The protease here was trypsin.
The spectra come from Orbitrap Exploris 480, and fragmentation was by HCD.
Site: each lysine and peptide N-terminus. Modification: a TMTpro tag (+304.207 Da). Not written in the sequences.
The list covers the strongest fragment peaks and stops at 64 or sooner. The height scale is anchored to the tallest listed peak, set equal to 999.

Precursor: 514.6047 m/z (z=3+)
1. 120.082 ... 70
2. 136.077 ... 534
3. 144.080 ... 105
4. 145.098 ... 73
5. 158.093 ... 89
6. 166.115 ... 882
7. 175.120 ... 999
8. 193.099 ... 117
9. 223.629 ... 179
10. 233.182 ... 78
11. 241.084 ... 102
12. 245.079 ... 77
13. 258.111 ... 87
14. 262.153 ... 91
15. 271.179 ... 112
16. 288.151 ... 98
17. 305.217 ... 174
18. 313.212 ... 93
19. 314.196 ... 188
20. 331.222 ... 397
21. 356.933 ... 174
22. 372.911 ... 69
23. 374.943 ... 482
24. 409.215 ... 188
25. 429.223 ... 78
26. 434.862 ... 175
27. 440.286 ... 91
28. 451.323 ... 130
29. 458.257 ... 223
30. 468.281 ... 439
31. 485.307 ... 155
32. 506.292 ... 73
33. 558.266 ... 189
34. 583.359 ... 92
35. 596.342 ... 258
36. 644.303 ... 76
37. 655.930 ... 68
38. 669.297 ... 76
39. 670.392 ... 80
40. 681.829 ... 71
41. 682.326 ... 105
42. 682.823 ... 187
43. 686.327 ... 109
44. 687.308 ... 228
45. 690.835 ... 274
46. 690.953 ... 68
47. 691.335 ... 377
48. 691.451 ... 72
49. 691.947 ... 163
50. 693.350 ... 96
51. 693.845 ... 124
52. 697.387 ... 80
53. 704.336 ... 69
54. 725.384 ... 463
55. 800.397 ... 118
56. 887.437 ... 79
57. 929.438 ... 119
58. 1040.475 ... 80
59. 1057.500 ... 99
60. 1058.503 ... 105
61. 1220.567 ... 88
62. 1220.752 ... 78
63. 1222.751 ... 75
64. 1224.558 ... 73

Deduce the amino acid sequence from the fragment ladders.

The 3+ precursor at m/z 514.6047 corresponds to a neutral mass of 1540.792 Da.

Start at 19.018 (water plus a proton) and follow the y series from the C-terminus:
y1 175.120: +156.102 = R
y2 331.222: +156.102 = R
y(n) 704.336: +373.114 = a gap of unknown composition
What is left from the last y ion to MH+: 837.46 = a gap of unknown composition

b ladder, starting at 1.007 for a proton, read from the N-terminus:
b1 468.281: +467.274 = Y with the terminal +304.21
b2 596.342: +128.061 = Q
b3 725.384: +129.042 = E

Given the precursor mass, the b ion at 725.384 and the y ion at 704.336 break bonds that are 113.09 apart: L/I

So far the sequence reads YQEL{373.114}RR, with masses in place of the unread parts. I and L are not distinguished.

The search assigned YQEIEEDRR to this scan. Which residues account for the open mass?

The gap of 373.114 is EED, calculated 373.112.
The whole peptide comes to 1540.781 Da, against 1540.792 measured.

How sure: 99%
Assigned peaks: 136.08 imm(Y) | 158.09 y(1)-NH3 | 166.12 y(2)^2+ | 175.12 y(1) | 223.63 y(3)^2+ | 245.08 int ED | 258.11 int QE | 288.15 y(4)^2+ | 305.22 cleaved tag | 313.21 y(2)-H2O | 314.20 y(2)-NH3 | 331.22 y(2) | 409.22 y(6)^2+ | 429.22 y(3)-NH3 | 440.29 a(1) | 468.28 b(1) | 558.27 y(4)-NH3 | 596.34 b(2) | 686.33 y(5)-H2O | 687.31 y(5)-NH3 | 697.39 a(3) | 704.34 y(5) | 725.38 b(3) | 800.40 y(6)-NH3 | 929.44 y(7)-NH3 | 1057.50 y(8)-NH3 | 1058.50 y(8)-NH3 isotope